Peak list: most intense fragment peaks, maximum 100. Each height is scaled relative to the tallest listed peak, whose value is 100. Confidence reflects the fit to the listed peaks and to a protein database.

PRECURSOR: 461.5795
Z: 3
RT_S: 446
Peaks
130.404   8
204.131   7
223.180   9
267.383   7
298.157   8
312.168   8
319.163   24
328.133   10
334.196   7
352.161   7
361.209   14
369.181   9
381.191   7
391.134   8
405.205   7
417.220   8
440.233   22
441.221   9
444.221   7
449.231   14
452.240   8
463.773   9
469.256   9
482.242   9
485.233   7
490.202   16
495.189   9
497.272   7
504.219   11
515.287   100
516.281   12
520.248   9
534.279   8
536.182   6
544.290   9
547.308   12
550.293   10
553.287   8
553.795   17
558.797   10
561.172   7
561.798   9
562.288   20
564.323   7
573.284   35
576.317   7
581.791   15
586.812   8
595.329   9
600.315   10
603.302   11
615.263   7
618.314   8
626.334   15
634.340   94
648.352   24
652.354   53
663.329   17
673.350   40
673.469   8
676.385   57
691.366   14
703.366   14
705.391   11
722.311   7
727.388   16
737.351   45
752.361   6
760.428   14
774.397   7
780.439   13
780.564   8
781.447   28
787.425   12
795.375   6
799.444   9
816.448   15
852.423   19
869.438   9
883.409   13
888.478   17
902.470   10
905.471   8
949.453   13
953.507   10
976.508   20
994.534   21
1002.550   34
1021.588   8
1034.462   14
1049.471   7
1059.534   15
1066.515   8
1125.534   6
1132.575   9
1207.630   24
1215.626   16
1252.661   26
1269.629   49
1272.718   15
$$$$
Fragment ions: 204.131 is y2, 319.163 is y3, 515.287 is y5, 652.354 is y6, 780.439 is y7, 994.534 is y9, 561.798 is y10²⁺, 1269.629 is y11, 504.219 is b4, 497.272 is y5-H2O, 634.340 is y6-H2O, 976.508 is y9-H2O, 553.287 is y10-NH3²⁺, 581.791 is b10-NH3²⁺, 369.181 is int(PVDG), 490.202 is int(M[Oxidation]QDV)
Assignment: IM[Oxidation]QDVKHPVDGK
Confidence: confident
Close rivals: none found
PTMs: oxidation on M2; Theoretical neutral mass: 1381.7024 Da; Mass error: +10.3 ppm; Intensity explained: 30%; Cleavages seen: 9 of 11; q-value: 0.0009; Protein: Transferrin receptor protein 1 (Tfrc, Q62351); Location: 512-523; Protein's organism: Mus musculus; Measured neutral mass: 1381.717 Da; Stretches of unproven order: P8-V9, G11-K12

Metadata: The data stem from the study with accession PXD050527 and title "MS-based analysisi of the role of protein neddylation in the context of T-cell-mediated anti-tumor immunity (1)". Sample species: Mus musculus. Sample details: extract: SDS-PAGE lane, in-gel tryptic digest. Digestion protease: trypsin. Acquisition was done on timsTOF Pro.